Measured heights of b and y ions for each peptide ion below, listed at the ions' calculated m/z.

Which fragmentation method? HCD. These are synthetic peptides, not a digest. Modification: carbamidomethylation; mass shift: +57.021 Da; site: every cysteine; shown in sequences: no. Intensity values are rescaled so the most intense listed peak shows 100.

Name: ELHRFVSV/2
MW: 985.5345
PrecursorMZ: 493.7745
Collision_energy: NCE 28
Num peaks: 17
118.086 22 y1
205.118 79 y2
243.134 9 b2
268.651 2 b4^2
342.185 28 b5^2
372.711 100 y6^2
380.193 9 b3
391.719 37 b6^2
429.253 30 y7^2
435.235 43 b7^2
536.294 10 b4
607.356 41 y5
683.362 22 b5
744.415 77 y6
782.431 39 b6
857.499 4 y7
869.463 14 b7

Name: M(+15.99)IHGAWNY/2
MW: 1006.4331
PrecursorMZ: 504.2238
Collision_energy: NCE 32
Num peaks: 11
182.081 100 y1
261.127 4 b2
296.124 16 y2
356.665 18 b6^2
398.186 18 b3
413.687 5 b7^2
455.207 24 b4
482.203 3 y3
526.244 80 b5
712.324 33 b6
826.366 29 b7

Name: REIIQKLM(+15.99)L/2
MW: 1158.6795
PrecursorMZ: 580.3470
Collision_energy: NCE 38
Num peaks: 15
132.102 3 y1
256.663 2 b4^2
279.137 47 y2
286.151 13 b2
320.692 2 b5^2
384.740 3 b6^2
392.221 6 y3
399.235 31 b3
441.282 63 b7^2
512.319 76 b4
514.800 7 b8^2
520.316 5 y4
640.378 100 b5
768.473 79 b6
881.557 15 b7

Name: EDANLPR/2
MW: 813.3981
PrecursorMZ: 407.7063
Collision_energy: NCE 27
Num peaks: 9
175.119 20 y1
245.077 10 b2
250.153 2 y4^2
272.172 100 y2
285.672 2 y5^2
385.256 44 y3
499.299 41 y4
570.336 41 y5
685.363 12 y6

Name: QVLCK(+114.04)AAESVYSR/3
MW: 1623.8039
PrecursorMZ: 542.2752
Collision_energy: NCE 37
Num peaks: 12
175.119 28 y1
228.134 12 b2
262.151 19 y2
341.218 8 b3
425.214 61 y3
501.249 9 b4
524.283 32 y4
611.315 100 y5
740.357 72 y6
811.394 65 y7
882.432 48 y8
1124.569 8 y9

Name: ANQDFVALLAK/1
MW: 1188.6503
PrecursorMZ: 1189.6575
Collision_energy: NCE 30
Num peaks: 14
147.113 24 y1
218.150 23 y2
314.146 12 b3
331.234 20 y3
429.173 62 b4
444.318 79 y4
515.355 100 y5
576.241 58 b5
614.424 32 y6
675.310 77 b6
746.347 97 b7
761.492 28 y7
859.431 99 b8
972.515 40 b9

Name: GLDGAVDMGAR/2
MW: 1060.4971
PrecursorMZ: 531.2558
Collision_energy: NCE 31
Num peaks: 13
171.113 40 b2
175.119 6 y1
286.140 16 b3
303.178 10 y3
343.161 6 b4
414.198 6 b5
434.218 49 y4
549.245 66 y5
648.313 72 y6
719.350 21 y7
759.334 1 b8
776.372 62 y8
891.399 100 y9

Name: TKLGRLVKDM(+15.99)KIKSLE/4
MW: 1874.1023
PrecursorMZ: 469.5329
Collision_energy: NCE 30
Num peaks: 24
148.060 32 y1
186.124 1 b5^3
230.150 11 b2
261.145 5 y2
343.234 3 b3
348.177 1 y3
359.229 2 y6^2
429.592 2 b11^3
432.747 26 y7^2
448.806 1 b8^2
467.287 2 b12^3
476.271 4 y4
506.319 20 b9^2
509.985 2 b13^3
511.632 10 y13^3
538.996 3 b14^3
549.327 100 y14^3
556.357 1 b5
576.690 8 b15^3
589.356 7 y5
592.026 18 y15^3
643.884 1 b11^2
717.451 3 y6
768.509 1 b7

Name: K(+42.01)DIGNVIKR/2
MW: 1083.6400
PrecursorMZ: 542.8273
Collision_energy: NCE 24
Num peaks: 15
175.119 42 y1
286.140 89 b2
303.214 25 y2
399.224 42 b3
400.261 73 y7^2
416.298 23 y3
457.775 10 y8^2
515.366 7 y4
629.409 17 y5
669.357 9 b6
686.431 99 y6
782.441 7 b7
799.515 100 y7
910.536 6 b8
914.542 36 y8

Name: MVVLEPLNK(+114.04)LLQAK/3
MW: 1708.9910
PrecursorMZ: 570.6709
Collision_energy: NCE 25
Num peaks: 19
147.113 2 y1
218.150 4 y2
231.116 37 b2
330.185 8 b3
346.208 4 y3
407.761 2 y6^2
443.269 2 b4
459.293 5 y4
464.782 2 y7^2
569.851 53 y9^2
572.311 2 b5
634.372 15 y10^2
690.914 27 y11^2
740.448 100 y12^2
789.983 19 y13^2
814.515 2 y6
928.557 4 y7
1138.694 13 y9
1267.737 2 y10